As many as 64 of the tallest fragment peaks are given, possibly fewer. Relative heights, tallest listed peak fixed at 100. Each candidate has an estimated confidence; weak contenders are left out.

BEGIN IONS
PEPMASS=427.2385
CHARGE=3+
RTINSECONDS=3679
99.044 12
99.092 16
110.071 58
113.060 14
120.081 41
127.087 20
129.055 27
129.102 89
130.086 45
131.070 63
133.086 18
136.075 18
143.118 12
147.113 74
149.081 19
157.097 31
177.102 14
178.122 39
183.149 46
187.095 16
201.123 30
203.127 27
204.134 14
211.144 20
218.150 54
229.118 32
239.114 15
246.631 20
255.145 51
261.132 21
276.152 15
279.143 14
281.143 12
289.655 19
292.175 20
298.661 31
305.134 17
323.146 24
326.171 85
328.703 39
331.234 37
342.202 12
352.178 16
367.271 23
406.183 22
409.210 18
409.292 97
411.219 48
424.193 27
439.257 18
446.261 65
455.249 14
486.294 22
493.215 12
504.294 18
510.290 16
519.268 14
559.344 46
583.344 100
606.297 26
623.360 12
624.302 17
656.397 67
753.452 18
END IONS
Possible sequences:
#1 GQHTISPLDLAK (prob. 0.99)
Mods: none | Formula: C56H94N16O18 | Theoretical neutral mass: 1278.6932 Da | Error: +0.4 ppm | Explained intensity: 45% | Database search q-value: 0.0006 | Protein match: Poly(rC)-binding protein 1 (PCBP1, Q15365) | Location: 226-237 | Species: Homo sapiens | Measured neutral mass: 1278.694 Da | Peptide ends: one end was not made by the enzyme | Residues whose order the peaks leave open: G1-H3, I5-S6
Identified fragments: 147.113 = y1, 218.150 = y2, 331.234 = y3, 446.261 = y4, 559.344 = y5, 656.397 = y6, 328.703 = y6++, 323.146 = b3, 424.193 = b4, 129.102 = y1-H2O, 130.086 = y1-NH3, 201.123 = y2-NH3, 305.134 = b3-H2O, 406.183 = b4-H2O, 519.268 = b5-H2O, 606.297 = b6-H2O, 352.178 = b7-H2O++, 409.210 = b8-NH3++, 326.171 = int PLD, 342.202 = int LDL, 439.257 = int PLDL, 510.290 = int PLDLA, 110.071 = immonium H

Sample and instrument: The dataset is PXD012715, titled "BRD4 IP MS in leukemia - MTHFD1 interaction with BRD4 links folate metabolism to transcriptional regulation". The specimen is from Homo sapiens. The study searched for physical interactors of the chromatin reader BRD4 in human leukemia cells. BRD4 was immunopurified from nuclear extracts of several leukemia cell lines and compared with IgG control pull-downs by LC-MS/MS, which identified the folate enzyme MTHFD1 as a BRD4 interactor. Recorded for this sample: material: nuclear extract of leukemia cells; treatment: IgG control pull-down; extract: BRD4 immunopurification, on-bead digest. The protein sample was treated with trypsin for digestion. The peptide ions were fragmented by HCD; the mass spectrometer was Q Exactive.